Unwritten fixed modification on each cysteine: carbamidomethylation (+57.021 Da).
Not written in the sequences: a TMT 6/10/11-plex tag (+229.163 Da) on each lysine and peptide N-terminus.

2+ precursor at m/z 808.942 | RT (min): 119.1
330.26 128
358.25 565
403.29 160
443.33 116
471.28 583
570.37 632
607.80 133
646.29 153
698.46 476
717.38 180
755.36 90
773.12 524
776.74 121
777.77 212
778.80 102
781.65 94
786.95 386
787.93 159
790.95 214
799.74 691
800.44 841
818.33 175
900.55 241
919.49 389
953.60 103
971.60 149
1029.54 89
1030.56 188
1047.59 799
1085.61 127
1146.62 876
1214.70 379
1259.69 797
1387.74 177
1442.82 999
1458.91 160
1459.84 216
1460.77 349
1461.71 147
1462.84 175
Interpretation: QLVQTTANELDR (0.99)
Modifications: only the fixed ones
Elemental formula: C65[13C]4H118N19[15N]O24
Intensity explained: 69%
Bonds covered: 10 of 11
Peak assignments: 1442.82: b11, 1146.62: y10, 1047.59: y9, 1259.69: y11, 799.74: p-H2O^2, 570.37: b3, 471.28: b2, 358.25: b1, 698.46: b4, 919.49: y8, 1214.70: b9, 900.55: b6, 1030.56: y9-NH3, 717.38: y6, 818.33: y7, 403.29: y3, 646.29: y5, 971.60: b7, 330.26: a1, 1085.61: b8, 443.33: a2, 953.60: b7-H2O, 781.65: b5-H2O, 1029.54: y9-H2O

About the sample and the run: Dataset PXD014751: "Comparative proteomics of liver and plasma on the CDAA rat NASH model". Sampled organism(s): Rattus norvegicus. Sample conditions: strain: Han Wistar (RjHan:WI); time: 12 weeks on diet; diet: CDAA and CSAA animals mixed in one TMT plex. Digestion was done with trypsin. The instrument was Orbitrap Fusion Lumos, and the fragmentation method was CID. Fragment m/z values are accurate only to about 0.5.